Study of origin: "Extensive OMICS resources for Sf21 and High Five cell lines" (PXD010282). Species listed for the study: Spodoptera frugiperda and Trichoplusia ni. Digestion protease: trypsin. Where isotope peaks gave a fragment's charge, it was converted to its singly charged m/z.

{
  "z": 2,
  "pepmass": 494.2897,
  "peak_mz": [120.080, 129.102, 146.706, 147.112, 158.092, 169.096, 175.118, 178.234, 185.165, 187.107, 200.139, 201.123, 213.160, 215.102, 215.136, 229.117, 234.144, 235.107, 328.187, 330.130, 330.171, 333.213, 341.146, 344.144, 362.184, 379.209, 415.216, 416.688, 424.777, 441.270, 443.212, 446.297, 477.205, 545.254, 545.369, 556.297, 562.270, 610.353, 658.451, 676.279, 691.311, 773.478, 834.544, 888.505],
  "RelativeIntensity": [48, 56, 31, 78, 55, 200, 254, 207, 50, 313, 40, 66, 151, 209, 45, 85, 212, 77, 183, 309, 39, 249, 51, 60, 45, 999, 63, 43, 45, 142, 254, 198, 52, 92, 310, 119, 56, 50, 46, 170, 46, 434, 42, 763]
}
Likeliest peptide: VDDIVIVSK 99%
Elemental formula: C44H78N10O15; Backbone bonds with an ion: 8 of 8
Explained peaks:
129.102  y1-H2O+
147.112  y1+
185.165  internal IV-CO
187.107  a2+
201.123  internal DI-CO
213.160  internal IV
215.102  b2+
215.136  y4-NH3++
229.117  internal DI
234.144  y2+
328.187  internal DIV
330.130  b3+
333.213  y3+
344.144  internal DDI
415.216  a4+
441.270  internal DIVI
443.212  b4+
446.297  y4+
545.369  y5+
658.451  y6+
773.478  y7+
888.505  y8+